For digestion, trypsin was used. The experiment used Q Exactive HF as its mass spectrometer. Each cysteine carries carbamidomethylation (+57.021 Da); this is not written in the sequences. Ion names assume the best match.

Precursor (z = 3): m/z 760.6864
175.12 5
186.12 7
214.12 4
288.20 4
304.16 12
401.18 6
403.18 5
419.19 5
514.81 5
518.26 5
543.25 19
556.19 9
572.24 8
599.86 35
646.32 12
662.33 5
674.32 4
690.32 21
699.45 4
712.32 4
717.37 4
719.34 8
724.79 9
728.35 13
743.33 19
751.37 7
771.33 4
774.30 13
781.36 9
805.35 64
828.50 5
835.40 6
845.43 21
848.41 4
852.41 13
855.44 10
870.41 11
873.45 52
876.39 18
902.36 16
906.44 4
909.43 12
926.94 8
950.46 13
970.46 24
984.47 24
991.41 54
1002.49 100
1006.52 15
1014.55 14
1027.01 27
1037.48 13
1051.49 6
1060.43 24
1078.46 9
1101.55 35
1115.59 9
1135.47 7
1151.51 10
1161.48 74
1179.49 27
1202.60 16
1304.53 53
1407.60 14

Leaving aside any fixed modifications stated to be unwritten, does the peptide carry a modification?
No reportable modification.

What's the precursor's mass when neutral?
2279.037 Da, calculated as (m/z − 1.00728) × 3.

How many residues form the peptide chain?
Peptide length = 20 residues.

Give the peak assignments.
175.12  y1
304.16  y2
401.18  b3
403.18  b7²⁺
419.19  y3
518.26  y4
543.25  b5
646.32  y5
662.33  a6
690.32  b6
743.33  y6-NH3
805.35  b7
855.44  y7-H2O
873.45  y7
876.39  b8
984.47  y8-H2O
991.41  b9
1002.49  y8
1060.43  b10-H2O
1101.55  y9
1161.48  b11-H2O
1179.49  b11
1202.60  y10
1407.60  b13

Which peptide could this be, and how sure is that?
REDAAFDADSTVELNQVDER 99%

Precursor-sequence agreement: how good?
The mass error is +3.1 ppm, as the calculated m/z is 760.6840.

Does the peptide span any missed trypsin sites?
The peptide has 1, after R1.